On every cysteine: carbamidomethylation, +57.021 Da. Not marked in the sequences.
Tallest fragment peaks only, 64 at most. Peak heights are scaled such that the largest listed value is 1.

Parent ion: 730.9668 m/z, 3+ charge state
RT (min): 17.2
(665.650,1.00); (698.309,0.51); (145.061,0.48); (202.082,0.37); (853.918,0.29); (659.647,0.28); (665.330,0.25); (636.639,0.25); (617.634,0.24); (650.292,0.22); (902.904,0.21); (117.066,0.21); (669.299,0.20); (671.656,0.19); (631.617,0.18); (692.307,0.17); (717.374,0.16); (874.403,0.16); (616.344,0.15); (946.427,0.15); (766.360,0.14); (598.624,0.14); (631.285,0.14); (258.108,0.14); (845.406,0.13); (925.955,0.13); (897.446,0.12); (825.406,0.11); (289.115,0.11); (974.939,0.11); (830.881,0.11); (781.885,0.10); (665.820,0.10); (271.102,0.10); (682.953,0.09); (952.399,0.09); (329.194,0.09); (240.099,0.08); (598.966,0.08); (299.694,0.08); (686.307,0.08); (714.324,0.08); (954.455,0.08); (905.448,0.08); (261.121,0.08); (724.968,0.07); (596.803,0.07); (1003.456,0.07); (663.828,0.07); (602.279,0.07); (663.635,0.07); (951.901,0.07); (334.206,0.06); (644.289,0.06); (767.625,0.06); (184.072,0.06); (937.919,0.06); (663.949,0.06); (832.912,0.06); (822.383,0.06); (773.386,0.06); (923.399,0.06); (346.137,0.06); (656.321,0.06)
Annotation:
m/z 698.31: parent-H3PO4^3+
m/z 145.06: b2
m/z 202.08: b3
m/z 665.33: y11-H3PO4^2+
m/z 902.90: y16-H3PO4^2+
m/z 117.07: a2
m/z 874.40: y15-H3PO4^2+
m/z 946.43: y17-H3PO4^2+
m/z 766.36: y13-H3PO4^2+
m/z 289.12: b4
m/z 974.94: y18-H3PO4^2+
m/z 830.88: y14-H3PO4^2+
m/z 271.10: b4-H2O
m/z 682.95: y18^3+
m/z 952.40: y16^2+ isotope
m/z 329.19: y3
m/z 299.69: y5^2+
m/z 714.32: y11^2+
m/z 261.12: a4
m/z 724.97: parent-H2O^3+
m/z 596.80: y10-H3PO4^2+
m/z 1003.46: y19-H3PO4^2+
m/z 951.90: y16^2+
m/z 334.21: y6-H3PO4^2+
m/z 184.07: b3-H2O
m/z 663.95: y17^3+
m/z 923.40: y15^2+
m/z 346.14: b5
Leading candidate: SGGSGSESDHTTRS(ph)S(ph)LRGPR
Match confidence: very low
Alternative assignments: SGGSGSESDHT(ph)TRSS(ph)LRGPR (very low); SGGSGSESDHTT(ph)RSS(ph)LRGPR (very low); SGGSGSESDHT(ph)TRS(ph)SLRGPR (very low)
Positional isomers that this scan does not fully resolve.
Measured neutral mass: 2189.879 Da

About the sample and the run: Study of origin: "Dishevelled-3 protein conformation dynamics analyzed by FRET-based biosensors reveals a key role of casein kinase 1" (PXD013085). Derived from Homo sapiens. The study examines how casein kinase 1 epsilon (CK1ε) controls the conformation of Dishevelled-3 (DVL3) in the Wnt pathway. For mass spectrometry, FLAG-DVL3 was overexpressed in HEK293 cells with or without the studied kinase, immunoprecipitated and gel-separated, and the DVL3 band was analysed for protein identification and phosphosites. The sample: strain: HEK293; material: immunoprecipitated FLAG-DVL3 gel band from cells; genotype: FLAG-DVL3 overexpression; extract: TiO2 phosphopeptide enrichment; method: nanoLC-MS/MS DDA HCD, 65 min gradient. Digestion protease: trypsin. Ions fragmented via HCD.